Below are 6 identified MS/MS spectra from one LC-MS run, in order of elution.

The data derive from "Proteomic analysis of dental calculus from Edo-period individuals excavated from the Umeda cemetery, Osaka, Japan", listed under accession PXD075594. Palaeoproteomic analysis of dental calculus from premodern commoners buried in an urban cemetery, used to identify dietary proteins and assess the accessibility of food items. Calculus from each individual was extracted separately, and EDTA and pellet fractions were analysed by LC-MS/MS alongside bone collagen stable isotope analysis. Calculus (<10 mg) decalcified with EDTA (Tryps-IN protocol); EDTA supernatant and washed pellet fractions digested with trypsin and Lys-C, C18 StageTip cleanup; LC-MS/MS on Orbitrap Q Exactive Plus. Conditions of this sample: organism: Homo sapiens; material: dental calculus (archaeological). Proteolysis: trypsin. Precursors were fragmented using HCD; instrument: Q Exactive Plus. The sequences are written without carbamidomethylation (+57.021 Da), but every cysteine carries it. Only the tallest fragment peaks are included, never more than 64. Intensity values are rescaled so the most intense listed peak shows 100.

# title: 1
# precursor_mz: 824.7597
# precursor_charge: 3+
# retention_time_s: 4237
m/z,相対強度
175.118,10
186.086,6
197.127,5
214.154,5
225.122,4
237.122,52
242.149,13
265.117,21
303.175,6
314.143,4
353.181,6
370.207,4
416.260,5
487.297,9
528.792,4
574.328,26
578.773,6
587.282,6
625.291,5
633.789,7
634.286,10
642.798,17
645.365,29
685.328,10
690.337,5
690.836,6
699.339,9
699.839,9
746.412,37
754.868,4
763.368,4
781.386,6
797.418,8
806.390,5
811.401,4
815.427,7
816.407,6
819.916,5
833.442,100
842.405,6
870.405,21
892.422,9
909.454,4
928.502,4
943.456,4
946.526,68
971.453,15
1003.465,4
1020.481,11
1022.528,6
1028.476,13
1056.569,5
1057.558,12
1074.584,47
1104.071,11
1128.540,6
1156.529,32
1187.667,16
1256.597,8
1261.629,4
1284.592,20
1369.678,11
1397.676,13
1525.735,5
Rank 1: TYYTRGQTGQQLQLSTASALQR at M+1, confident
Bonds covered: 17 of 21
Fragment ions: {"y1": 175.118, "GQ internal": 186.086, "QL-CO internal": 214.154, "a2": 237.122, "QL internal": 242.149, "b2": 265.117, "y2": 303.175, "GQQ internal": 314.143, "QQL internal": 370.207, "y3": 416.260, "y4": 487.297, "y10-H2O++": 528.792, "y5": 574.328, "b10++": 578.773, "b11-H2O++": 633.789, "b11-NH3++": 634.286, "b11++": 642.798, "y6": 645.365, "b5": 685.328, "b12-H2O++": 690.337, "b12-H2O++ 13C": 690.836, "b12++": 699.339, "b12++ 13C": 699.839, "y7": 746.412, "b13++": 763.368, "b14-NH3++": 811.401, "y8-H2O": 815.427, "y8-NH3": 816.407, "b14++": 819.916, "y8": 833.442, "a7": 842.405, "b7": 870.405, "a8": 943.456, "y9": 946.526, "b8": 971.453, "b9": 1028.476, "y10-H2O": 1056.569, "y10-NH3": 1057.558, "y10": 1074.584, "y20++": 1104.071, "a10": 1128.540, "b10": 1156.529, "y11": 1187.667, "a11": 1256.597, "b11": 1284.592, "a12": 1369.678, "b12": 1397.676, "b13": 1525.735}

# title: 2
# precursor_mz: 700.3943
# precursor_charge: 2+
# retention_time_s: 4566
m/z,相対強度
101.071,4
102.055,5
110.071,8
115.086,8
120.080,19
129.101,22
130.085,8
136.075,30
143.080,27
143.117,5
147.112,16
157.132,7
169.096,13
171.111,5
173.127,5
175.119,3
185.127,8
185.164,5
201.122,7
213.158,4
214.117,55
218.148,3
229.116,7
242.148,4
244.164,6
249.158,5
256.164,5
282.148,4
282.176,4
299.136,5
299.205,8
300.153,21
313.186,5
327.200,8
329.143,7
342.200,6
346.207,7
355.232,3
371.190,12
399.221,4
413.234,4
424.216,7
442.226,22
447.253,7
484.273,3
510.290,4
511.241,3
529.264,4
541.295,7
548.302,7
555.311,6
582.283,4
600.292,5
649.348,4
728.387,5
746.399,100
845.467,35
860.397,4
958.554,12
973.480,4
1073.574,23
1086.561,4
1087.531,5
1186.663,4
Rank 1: AAALN[+0.9840]IVPTTTGAAK, confident
Bonds covered: 12 of 14
Fragment ions: {"a2": 115.086, "y1-H2O": 129.101, "y1-NH3": 130.085, "b2": 143.080, "y1": 147.112, "AL-CO internal": 157.132, "AL internal": 185.127, "IV-CO internal": 185.164, "y2-NH3": 201.122, "IV internal": 213.158, "b3": 214.117, "y2": 218.148, "LN[+0.9840] internal": 229.116, "AAL internal": 256.164, "a4": 299.205, "ALN[+0.9840] internal": 300.153, "b4": 327.200, "LN[+0.9840]I internal": 342.200, "y4": 346.207, "AALN[+0.9840] internal": 371.190, "VPTT internal": 399.221, "ALN[+0.9840]I internal": 413.234, "b5-H2O": 424.216, "b5": 442.226, "y5": 447.253, "y6": 548.302, "b6": 555.311, "y7": 649.348, "y8-H2O": 728.387, "y8": 746.399, "y9": 845.467, "y10": 958.554, "y11": 1073.574, "y12": 1186.663}

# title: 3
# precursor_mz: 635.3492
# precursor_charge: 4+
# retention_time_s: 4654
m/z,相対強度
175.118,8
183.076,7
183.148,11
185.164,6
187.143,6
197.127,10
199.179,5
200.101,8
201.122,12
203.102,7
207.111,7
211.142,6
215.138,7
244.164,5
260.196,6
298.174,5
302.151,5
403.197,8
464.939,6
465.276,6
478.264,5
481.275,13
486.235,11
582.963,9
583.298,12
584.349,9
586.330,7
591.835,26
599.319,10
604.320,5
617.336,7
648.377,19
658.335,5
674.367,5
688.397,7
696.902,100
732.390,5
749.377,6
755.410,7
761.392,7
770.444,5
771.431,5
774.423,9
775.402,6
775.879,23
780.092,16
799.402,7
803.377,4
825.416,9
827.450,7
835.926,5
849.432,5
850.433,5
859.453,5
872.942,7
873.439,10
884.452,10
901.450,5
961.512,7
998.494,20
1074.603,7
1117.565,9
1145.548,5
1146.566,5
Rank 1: AQTQRAVENFPISGRGLQPAQIR at M+1, fairly confident
Bonds covered: 10 of 22
Fragment ions: {"y1": 175.118, "b2-NH3": 183.076, "PI-CO internal": 183.148, "b2": 200.101, "IS internal": 201.122, "PI internal": 211.142, "PIS internal": 298.174, "y13+++": 464.939, "y13+++ 13C": 465.276, "y5": 584.349, "y11++": 591.835, "y22++++": 617.336, "y12++": 648.377, "y13-NH3++": 688.397, "y13++": 696.902, "b7": 755.410, "y14++": 770.444, "y21+++": 780.092, "y15++": 827.450, "b8": 884.452, "b9": 998.494}

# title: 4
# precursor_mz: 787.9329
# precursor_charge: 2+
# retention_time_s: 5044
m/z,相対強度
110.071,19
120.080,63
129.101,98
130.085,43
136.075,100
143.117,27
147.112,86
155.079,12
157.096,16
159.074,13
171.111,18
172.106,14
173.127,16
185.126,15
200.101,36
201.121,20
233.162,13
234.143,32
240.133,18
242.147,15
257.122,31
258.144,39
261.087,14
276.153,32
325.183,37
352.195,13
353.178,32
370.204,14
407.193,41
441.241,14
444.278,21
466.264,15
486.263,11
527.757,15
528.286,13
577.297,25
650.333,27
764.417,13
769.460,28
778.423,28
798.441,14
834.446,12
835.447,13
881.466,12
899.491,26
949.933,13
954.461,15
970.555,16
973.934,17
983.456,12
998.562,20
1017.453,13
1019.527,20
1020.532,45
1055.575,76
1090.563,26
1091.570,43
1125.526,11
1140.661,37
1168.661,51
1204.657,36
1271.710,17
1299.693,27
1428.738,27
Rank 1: SRLELAGATVGIMEK, confident
Bonds covered: 8 of 14
Fragment ions: {"y1-H2O": 129.101, "y1-NH3": 130.085, "y1": 147.112, "AGA internal": 200.101, "LAG internal": 242.147, "y2-H2O": 258.144, "y2": 276.153, "y3": 407.193, "b9-H2O++": 441.241, "b4": 486.263, "b11++": 528.286, "y5": 577.297, "b8": 798.441, "b9": 899.491, "a10": 970.555, "b10": 998.562, "b11": 1055.575, "a12": 1140.661, "b12": 1168.661, "a13": 1271.710, "b13": 1299.693, "b14": 1428.738}

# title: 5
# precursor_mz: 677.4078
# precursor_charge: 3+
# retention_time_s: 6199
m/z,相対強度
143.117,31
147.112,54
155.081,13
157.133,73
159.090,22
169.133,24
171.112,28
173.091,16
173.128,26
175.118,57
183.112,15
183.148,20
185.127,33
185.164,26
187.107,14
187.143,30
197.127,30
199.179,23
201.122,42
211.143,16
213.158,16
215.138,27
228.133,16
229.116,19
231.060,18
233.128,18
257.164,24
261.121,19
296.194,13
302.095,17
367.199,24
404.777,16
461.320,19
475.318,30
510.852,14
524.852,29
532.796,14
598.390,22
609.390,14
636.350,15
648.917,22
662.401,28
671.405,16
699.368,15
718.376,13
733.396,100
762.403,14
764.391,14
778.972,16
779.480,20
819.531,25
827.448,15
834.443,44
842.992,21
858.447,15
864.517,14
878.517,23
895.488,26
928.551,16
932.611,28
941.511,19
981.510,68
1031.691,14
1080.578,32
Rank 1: LRSRLPLLVFTPYQAVR at M+1, confident
Bonds covered: 10 of 16
Fragment ions: {"y1": 175.118, "b4++": 257.164, "y6++": 367.199, "b8++": 475.318, "b9++": 524.852, "b10++": 598.390, "b5-NH3": 609.390, "y5": 636.350, "b11++": 648.917, "p-NH3+++": 671.405, "y6": 733.396, "b13++": 778.972, "b13++ 13C": 779.480, "b7-NH3": 819.531, "y7": 834.443, "b14++": 842.992, "b15++": 878.517, "b8-NH3": 932.611, "y8": 981.510, "y9": 1080.578}

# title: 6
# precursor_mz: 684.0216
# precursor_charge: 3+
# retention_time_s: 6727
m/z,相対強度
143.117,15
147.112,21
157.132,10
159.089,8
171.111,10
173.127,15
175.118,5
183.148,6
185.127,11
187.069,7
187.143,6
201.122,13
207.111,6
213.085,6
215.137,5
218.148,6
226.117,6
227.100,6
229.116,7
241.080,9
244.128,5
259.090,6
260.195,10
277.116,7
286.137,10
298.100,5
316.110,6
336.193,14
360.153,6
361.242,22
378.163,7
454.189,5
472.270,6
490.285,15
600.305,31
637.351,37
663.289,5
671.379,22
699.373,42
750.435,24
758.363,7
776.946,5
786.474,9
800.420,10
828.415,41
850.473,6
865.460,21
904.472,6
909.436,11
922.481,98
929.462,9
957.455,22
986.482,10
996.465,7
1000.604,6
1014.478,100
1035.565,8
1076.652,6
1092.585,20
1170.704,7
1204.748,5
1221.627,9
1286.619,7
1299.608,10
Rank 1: TVRENVEEGLGDIFETLK at M+1, confident
Bonds covered: 14 of 17
Fragment ions: {"GL-CO internal": 143.117, "y1": 147.112, "GL internal": 171.111, "a2": 173.127, "EG internal": 187.069, "TL-CO internal": 187.143, "b2": 201.122, "TL internal": 215.137, "VE internal": 229.116, "EE-H2O internal": 241.080, "EE internal": 259.090, "y2": 260.195, "FE internal": 277.116, "LGD internal": 286.137, "EEG-H2O internal": 298.100, "EEG internal": 316.110, "FET-H2O internal": 360.153, "y3": 361.242, "FET internal": 378.163, "y4-H2O": 472.270, "y4": 490.285, "b5": 600.305, "y5": 637.351, "a6": 671.379, "b6": 699.373, "y6": 750.435, "a7": 800.420, "b7": 828.415, "y7": 865.460, "y8-H2O": 904.472, "y8": 922.481, "a8": 929.462, "b8": 957.455, "a9": 986.482, "b9-H2O": 996.465, "b9": 1014.478, "y9": 1035.565, "y10": 1092.585, "y11": 1221.627, "b12": 1299.608}